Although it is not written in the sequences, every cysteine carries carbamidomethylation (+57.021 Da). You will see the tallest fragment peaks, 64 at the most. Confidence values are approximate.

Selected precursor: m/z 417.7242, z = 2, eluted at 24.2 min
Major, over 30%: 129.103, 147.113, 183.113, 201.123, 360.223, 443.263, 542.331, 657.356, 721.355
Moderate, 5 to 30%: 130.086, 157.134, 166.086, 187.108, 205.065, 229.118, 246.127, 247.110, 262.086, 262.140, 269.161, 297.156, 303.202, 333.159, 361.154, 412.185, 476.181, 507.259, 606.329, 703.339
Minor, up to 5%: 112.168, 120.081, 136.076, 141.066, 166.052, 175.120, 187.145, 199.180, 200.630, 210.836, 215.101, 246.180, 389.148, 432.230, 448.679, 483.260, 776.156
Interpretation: IDCSLVK [high, 99%]
Modifications: only the fixed ones
Precursor error: +2.6 ppm
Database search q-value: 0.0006
Protein: Lipoprotein (FUT82_07420, A0A0B7H077)
Protein positions: 132-138
Interpreted peaks:
147.113  y1
246.180  y2
606.329  y5
721.355  y6
229.118  b2
389.148  b3
476.181  b4
129.103  y1-H2O
130.086  y1-NH3
703.339  y6-H2O
201.123  a2
361.154  a3

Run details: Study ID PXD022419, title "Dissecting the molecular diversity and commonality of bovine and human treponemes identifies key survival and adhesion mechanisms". Experimental condition: organism: Treponema pedis; material: cell pellet. The peptides come from proteins digested with trypsin. For these measurements the instrument was Q Exactive.